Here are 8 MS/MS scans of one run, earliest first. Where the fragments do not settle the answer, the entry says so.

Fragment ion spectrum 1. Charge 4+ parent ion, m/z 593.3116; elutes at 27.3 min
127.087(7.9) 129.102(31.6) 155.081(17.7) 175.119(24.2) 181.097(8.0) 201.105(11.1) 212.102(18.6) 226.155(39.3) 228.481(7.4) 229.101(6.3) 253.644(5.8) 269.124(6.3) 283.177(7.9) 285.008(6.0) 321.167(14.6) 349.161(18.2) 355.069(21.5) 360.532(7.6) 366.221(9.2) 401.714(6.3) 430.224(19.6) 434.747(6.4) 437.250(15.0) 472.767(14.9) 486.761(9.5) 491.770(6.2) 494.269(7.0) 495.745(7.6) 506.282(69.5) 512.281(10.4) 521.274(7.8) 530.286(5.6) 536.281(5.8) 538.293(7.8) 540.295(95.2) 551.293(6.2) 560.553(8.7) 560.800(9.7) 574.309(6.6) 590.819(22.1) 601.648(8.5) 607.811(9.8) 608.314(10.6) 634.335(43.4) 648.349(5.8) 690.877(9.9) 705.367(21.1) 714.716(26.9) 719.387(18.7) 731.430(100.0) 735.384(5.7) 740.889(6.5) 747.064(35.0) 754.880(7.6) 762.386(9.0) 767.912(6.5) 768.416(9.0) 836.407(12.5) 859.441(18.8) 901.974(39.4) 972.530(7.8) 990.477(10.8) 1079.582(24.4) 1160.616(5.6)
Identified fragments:
175.119 y1
506.282 y4
253.644 y4(2+)
731.430 y6
366.221 y6(2+)
434.747 y7(2+)
491.770 y9(2+)
1079.582 y10
540.295 y10(2+)
360.532 y10(3+)
590.819 y11(2+)
634.335 y12(2+)
690.877 y13(2+)
719.387 y14(2+)
767.912 y15(2+)
512.281 y15(3+)
901.974 y19(2+)
601.648 y19(3+)
714.716 y23(3+)
747.064 y24(3+)
560.553 y24(4+)
229.101 b2
836.407 b10
990.477 b12
495.745 b12(2+)
201.105 a2
127.087 int PG-CO
155.081 int PG
212.102 int PGG
226.155 int PK
269.124 int PGGG
283.177 int GPK
349.161 int PGGH
437.250 int PGGPK
494.269 int PKPGGG
574.309 int PGGHPK
560.800 y24(4+) isotope
768.416 y15(2+) isotope
Sequence: MPGGPKPGGGPGLSTPGGHPKPPHR
Confidence: 99%
Precursor error: -0.1 ppm
Cleavages seen: 14 of 24
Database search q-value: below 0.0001
Protein: Splicing factor, proline- and glutamine-rich (SFPQ, P23246)

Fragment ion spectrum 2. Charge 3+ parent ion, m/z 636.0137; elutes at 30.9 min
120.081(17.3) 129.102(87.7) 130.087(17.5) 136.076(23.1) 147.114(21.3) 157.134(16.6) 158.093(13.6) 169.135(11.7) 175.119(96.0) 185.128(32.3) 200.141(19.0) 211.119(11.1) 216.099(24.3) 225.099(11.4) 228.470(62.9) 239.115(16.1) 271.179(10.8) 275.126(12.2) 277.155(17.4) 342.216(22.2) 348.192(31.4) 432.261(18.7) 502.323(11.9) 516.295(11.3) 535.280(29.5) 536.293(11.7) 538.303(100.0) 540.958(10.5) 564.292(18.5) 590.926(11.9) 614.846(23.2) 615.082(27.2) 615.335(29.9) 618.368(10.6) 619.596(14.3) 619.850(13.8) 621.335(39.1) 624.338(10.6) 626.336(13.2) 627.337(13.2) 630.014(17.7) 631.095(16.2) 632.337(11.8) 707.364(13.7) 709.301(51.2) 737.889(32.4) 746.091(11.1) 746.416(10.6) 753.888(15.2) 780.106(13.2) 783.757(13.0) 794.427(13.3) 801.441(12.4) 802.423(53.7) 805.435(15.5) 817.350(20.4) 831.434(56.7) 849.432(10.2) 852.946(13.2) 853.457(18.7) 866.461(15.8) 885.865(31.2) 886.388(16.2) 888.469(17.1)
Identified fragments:
175.119 y1
432.261 y4
632.337 y6
831.434 y8
540.958 y15(3+)
185.128 b2
538.303 b10(2+)
737.889 b14(2+)
794.427 b15(2+)
866.461 b17(2+)
158.093 y1-NH3
753.888 y14-NH3(2+)
802.423 y15-NH3(2+)
852.946 y16-NH3(2+)
888.469 y17-NH3(2+)
618.368 b6-H2O
157.134 a2
630.014 precursor-H2O(3+)
Sequence: LATPPRRAPDQAAEIGSR
Confidence: 90%
Precursor error: +0.6 ppm
Cleavages seen: 7 of 17
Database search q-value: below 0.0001
Protein: Mitochondrial import inner membrane translocase subunit TIM50 (TIMM50, Q3ZCQ8)

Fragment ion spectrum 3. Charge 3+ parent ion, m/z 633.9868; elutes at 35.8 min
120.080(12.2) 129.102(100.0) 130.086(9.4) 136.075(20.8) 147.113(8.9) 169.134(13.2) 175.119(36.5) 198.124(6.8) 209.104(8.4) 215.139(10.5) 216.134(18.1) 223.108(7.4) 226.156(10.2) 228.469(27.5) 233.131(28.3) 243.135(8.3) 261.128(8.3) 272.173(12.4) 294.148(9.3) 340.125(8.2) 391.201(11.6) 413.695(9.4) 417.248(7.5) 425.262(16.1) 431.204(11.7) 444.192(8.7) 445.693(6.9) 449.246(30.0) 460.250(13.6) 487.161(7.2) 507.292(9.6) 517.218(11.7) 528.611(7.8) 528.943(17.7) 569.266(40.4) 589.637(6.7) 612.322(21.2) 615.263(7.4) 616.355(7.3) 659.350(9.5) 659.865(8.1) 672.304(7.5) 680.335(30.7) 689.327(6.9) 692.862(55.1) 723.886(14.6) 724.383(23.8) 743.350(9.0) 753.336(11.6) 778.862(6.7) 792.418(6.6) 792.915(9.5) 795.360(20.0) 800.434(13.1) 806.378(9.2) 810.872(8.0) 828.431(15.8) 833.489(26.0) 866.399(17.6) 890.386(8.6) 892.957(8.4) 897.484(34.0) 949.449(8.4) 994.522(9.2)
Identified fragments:
147.113 y1
294.148 y2
391.201 y3
616.355 y5
800.434 y7
897.484 y8
449.246 y8(2+)
261.128 b2
753.336 b6
890.386 b7
445.693 b7(2+)
129.102 y1-H2O
130.086 y1-NH3
833.489 y8-CH4SO
417.248 y8-CH4SO(2+)
689.327 b6-CH4SO
233.131 a2
507.292 int PPSPK
136.075 immonium Y
Sequence: M(+15.99)LNTNYHLPPSPKPM(+15.99)K
Confidence: 99%
Precursor error: +0.2 ppm
Cleavages seen: 9 of 15
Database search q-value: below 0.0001
Protein: ATP synthase F(0) complex subunit 8 (MT-ATP8, P03928)
Further peaks fit a co-eluting peptide: SKPGAAM(+15.99)VEM(+15.99)ADGYAVDR (3+, m/z 633.96): y1 175.119, b2 216.134, y4 460.250, y6 680.335, y7 795.360, y8 866.399

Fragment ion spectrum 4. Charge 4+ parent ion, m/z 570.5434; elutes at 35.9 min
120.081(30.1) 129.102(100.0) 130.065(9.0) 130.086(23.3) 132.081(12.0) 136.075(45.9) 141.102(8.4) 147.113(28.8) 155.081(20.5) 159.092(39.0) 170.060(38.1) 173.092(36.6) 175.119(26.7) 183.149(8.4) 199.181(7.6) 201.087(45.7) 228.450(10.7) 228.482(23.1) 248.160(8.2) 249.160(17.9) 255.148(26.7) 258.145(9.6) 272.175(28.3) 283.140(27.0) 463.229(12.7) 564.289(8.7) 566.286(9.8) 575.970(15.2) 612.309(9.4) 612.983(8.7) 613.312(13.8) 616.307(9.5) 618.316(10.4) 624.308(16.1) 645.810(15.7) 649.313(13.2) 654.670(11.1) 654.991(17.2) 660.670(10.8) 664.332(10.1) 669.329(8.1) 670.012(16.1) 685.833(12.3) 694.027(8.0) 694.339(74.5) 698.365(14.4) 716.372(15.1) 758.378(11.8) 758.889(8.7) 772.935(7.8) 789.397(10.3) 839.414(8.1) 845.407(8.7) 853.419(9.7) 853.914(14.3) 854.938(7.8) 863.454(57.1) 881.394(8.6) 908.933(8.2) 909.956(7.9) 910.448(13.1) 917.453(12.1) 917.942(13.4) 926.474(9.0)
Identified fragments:
175.119 y1
645.810 y11(2+)
694.339 y12(2+)
463.229 y12(3+)
758.378 y13(2+)
863.454 y15(2+)
575.970 y15(3+)
670.012 y18(3+)
201.087 b2
685.833 y12-NH3(2+)
854.938 y15-NH3(2+)
173.092 a2
566.286 precursor-NH3(4+)
283.140 int PGQ
120.081 immonium F
Sequence: AEAPGQPLKPPEGQEGFSQRR
Confidence: 90%
Precursor error: -0.4 ppm
Cleavages seen: 7 of 20
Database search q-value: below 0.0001
Protein: Zinc finger protein 629 (ZNF629, Q9UEG4)

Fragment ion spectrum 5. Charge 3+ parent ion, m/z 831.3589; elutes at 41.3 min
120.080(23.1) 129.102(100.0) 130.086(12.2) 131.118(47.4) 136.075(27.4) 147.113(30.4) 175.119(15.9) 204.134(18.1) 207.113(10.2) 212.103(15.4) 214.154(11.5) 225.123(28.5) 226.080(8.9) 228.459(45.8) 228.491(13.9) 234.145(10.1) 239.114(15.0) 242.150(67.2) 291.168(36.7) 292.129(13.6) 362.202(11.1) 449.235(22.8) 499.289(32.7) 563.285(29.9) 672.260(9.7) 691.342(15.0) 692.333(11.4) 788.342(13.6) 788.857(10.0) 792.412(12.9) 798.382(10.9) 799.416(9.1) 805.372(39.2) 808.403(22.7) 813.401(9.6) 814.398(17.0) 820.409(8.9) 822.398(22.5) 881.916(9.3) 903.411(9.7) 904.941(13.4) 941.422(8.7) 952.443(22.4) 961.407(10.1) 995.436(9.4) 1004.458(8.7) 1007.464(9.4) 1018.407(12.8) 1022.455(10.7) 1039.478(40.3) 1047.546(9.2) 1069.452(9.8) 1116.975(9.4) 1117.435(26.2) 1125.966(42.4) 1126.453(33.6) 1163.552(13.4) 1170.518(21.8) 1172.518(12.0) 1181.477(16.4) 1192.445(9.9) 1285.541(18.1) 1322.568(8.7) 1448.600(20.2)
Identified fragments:
147.113 y1
204.134 y2
291.168 y3
362.202 y4
449.235 y5
225.123 y5(2+)
563.285 y6
691.342 y7
805.372 y8
952.443 y9
1039.478 y10
1170.518 y11
1285.541 y12
1448.600 y13
788.857 y14(2+)
1018.407 y18(2+)
1125.966 y20(2+)
242.150 b2
1322.568 b11
129.102 y1-H2O
130.086 y1-NH3
788.342 y8-NH3
1022.455 y10-NH3
1116.975 y20-H2O(2+)
1117.435 y20-NH3(2+)
1181.477 y21-NH3(2+)
214.154 a2
120.080 immonium F
136.075 immonium Y
Sequence: IQNTDDNDKYDMSFNQNSASGK
Confidence: 99%
Precursor error: -0.4 ppm
Cleavages seen: 16 of 21
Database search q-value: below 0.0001
Protein: Zinc finger protein 655 (ZNF655, Q8N720)

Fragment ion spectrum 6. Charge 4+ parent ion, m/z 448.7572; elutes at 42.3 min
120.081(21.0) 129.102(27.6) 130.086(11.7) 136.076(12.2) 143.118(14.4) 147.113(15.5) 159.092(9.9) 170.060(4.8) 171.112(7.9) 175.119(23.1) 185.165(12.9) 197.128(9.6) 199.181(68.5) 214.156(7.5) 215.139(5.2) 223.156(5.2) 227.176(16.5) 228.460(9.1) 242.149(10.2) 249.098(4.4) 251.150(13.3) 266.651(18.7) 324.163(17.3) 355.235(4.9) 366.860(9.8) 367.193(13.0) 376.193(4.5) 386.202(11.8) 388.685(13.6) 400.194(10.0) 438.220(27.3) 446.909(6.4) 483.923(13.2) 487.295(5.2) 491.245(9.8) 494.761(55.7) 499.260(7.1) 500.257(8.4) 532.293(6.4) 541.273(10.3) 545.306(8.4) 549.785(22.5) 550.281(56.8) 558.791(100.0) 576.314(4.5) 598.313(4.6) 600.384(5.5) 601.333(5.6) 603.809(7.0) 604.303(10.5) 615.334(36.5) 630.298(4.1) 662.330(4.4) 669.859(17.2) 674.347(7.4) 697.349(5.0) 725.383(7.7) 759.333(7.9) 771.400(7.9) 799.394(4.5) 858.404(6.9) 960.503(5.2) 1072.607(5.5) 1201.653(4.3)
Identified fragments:
147.113 y1
1072.607 y9
1201.653 y10
601.333 y10(2+)
669.859 y11(2+)
446.909 y11(3+)
227.176 b2
129.102 y1-H2O
130.086 y1-NH3
386.202 y3-H2O
725.383 y12-NH3(2+)
199.181 a2
Sequence: LLVQHEINTLRAQEK
Confidence: 90%
Precursor error: -0.3 ppm
Cleavages seen: 5 of 14
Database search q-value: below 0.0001

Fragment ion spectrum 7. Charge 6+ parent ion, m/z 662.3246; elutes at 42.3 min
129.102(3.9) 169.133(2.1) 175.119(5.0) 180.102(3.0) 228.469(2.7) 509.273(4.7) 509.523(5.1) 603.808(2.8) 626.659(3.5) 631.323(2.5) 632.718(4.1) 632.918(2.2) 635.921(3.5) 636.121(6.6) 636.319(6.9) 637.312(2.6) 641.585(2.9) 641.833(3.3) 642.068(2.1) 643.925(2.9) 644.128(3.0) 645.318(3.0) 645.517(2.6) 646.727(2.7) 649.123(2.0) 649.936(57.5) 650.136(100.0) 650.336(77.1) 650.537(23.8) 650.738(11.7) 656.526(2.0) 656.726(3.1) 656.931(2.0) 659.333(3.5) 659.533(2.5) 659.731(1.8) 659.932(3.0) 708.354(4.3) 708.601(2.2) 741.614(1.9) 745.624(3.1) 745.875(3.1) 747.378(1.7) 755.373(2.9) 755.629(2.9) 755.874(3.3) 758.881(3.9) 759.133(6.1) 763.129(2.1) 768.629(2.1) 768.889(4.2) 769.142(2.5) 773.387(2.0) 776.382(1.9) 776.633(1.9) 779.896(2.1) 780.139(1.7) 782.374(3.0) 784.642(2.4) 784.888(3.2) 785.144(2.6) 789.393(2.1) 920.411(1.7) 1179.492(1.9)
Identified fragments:
645.318 y6
782.374 y14(2+)
603.808 b11(2+)
789.393 b14(2+)
129.102 y1-H2O
659.333 precursor-H2O(6+)
Sequence: SEHLSVRPQTALEENETQKEVPQDQHLEAPADQSK
Confidence: 60%
Further peaks fit a co-eluting peptide: AHSPMIAVGSDDSSPNAMAK (3+, m/z 662.64): y6 631.323, b6 637.312, b7 708.354, y9 920.411, y12 1179.492

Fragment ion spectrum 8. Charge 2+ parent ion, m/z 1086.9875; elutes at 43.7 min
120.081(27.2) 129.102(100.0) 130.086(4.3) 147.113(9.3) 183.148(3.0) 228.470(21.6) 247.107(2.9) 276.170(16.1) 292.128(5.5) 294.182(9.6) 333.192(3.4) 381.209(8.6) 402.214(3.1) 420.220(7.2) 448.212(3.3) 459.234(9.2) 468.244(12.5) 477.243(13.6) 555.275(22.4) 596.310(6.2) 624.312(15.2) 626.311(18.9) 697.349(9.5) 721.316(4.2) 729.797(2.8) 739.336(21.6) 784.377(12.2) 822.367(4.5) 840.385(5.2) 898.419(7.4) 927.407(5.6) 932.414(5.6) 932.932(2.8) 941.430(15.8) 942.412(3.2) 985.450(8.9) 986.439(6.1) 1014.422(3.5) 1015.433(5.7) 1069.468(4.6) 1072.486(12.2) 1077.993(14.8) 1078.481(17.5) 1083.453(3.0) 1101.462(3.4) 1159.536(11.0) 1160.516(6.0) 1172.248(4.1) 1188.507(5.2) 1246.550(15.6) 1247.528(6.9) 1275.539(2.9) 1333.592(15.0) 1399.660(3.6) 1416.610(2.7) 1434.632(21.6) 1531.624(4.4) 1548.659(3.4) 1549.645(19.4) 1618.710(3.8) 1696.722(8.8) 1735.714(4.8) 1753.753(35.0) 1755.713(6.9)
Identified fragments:
147.113 y1
294.182 y2
381.209 y3
468.244 y4
555.275 y5
626.311 y6
697.349 y7
784.377 y8
898.419 y9
985.450 y10
1072.486 y11
1159.536 y12
1246.550 y13
1333.592 y14
1434.632 y15
1549.645 y16
1696.722 y17
1753.753 y18
941.430 y19(2+)
292.128 b3
420.220 b4
477.243 b5
624.312 b6
739.336 b7
840.385 b8
927.407 b9
1188.507 b12
1275.539 b13
1618.710 b17
129.102 y1-H2O
130.086 y1-NH3
276.170 y2-H2O
1416.610 y15-H2O
1531.624 y16-H2O
1735.714 y18-H2O
932.414 y19-H2O(2+)
402.214 b4-H2O
459.234 b5-H2O
721.316 b7-H2O
822.367 b8-H2O
1083.453 b11-H2O
729.797 b15-H2O(2+)
1160.516 a12
1077.993 precursor-H2O(2+)
1078.481 precursor-NH3(2+)
333.192 int GFK
120.081 immonium F
Sequence: SGFKGFDTSSSSSNSAASSSFK
Confidence: 99%
Precursor error: -0.1 ppm
Cleavages seen: 19 of 21
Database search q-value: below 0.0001
Protein: Nuclear pore complex protein Nup153 (NUP153, P49790)

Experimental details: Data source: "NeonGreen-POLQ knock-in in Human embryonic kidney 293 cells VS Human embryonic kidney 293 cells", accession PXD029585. Sample organism: Homo sapiens. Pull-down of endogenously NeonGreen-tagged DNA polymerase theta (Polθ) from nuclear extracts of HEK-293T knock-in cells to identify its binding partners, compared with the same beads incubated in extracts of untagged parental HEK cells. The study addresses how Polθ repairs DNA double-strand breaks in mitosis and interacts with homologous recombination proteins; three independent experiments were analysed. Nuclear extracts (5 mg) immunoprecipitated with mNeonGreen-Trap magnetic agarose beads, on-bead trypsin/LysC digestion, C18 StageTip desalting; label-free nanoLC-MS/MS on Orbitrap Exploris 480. Recorded for this sample: strain: HEK-293T; material: nuclear extract; extract: mNeonGreen-Trap immunoprecipitation. Proteins were subjected to digestion with trypsin. Acquisition: HCD on Orbitrap Exploris 480.